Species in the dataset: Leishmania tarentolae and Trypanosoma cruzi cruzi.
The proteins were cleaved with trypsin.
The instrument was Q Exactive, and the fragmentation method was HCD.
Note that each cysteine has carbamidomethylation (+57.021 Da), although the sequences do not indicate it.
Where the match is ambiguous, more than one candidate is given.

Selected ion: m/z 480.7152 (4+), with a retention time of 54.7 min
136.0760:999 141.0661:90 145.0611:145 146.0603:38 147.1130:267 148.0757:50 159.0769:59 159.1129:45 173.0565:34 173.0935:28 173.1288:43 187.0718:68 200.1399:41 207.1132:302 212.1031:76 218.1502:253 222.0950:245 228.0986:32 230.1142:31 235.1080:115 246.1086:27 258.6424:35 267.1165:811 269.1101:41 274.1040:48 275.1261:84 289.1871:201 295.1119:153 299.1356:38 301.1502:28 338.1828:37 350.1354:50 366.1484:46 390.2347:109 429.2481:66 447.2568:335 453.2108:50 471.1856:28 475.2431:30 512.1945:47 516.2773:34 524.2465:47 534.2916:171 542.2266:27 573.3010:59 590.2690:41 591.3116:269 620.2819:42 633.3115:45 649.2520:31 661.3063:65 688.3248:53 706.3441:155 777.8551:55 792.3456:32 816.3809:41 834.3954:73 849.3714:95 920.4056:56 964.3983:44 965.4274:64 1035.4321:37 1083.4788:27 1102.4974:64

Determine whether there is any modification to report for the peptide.
Yep: deamidation on N12.

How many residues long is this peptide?
19 residues long.

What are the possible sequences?
1. MYADSIHHMGAN[Deamidated]GSGTAAK, probability 99%

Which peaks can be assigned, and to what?
147.1130 y1, 218.1502 y2, 289.1871 y3, 390.2347 y4, 447.2568 y5, 534.2916 y6, 591.3116 y7, 706.3441 y8, 834.3954 y10, 1102.4974 y12, 620.2819 y13++, 777.8551 y16++, 295.1119 b2, 366.1484 b3, 200.1399 y2-H2O, 429.2481 y5-H2O, 516.2773 y6-H2O, 258.6424 y6-H2O++, 573.3010 y7-H2O, 688.3248 y8-H2O, 816.3809 y10-H2O, 267.1165 a2, 141.0661 int GT-H2O, 145.0611 int GS, 159.0769 int GT, 173.0565 int N[Deamidated]G, 173.0935 int TA, 187.0718 int AD, 207.1132 int YA-CO, 212.1031 int GTA-H2O, 228.0986 int SGT-H2O, 230.1142 int GTA, 235.1080 int YA, 246.1086 int SGT, 274.1040 int ADS, 275.1261 int HH, 301.1502 int GTAA, 338.1828 int SIH, 350.1354 int YAD, 453.2108 int DSIH, 475.2431 int SIHH, 136.0760 imm. Y